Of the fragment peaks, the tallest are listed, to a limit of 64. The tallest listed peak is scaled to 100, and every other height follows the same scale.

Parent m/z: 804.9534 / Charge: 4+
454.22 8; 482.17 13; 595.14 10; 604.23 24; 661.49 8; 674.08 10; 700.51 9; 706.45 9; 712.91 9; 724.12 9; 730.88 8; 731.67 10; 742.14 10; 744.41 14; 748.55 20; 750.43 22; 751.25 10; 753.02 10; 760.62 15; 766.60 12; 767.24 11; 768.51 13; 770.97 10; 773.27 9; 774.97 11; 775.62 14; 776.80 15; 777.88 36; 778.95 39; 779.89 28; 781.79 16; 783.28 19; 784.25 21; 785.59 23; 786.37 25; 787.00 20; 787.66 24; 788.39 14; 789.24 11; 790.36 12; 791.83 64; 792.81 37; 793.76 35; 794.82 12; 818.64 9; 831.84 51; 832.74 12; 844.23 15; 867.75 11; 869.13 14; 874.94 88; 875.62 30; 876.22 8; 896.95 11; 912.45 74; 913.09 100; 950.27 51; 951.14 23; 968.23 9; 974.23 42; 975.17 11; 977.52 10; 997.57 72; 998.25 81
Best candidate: LLAALLEDEGGN[Deamidated]GRPLLQAAKGLAGAVSELLR, probability 50% / other, probability 50%
Precursor neutral mass: 3215.784 Da
Identified fragments: 730.88 b22+++; 787.66 y7 or y24-H2O+++; 791.83 b24+++; 831.84 y25+++; 867.75 b17++ or b27+++; 874.94 y26+++; 950.27 y28+++; 974.23 y29+++; 997.57 y30+++ or a10

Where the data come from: The protease here was trypsin. Fragmentation method: CID. Fragment masses are of low resolution, good to about 0.5 m/z.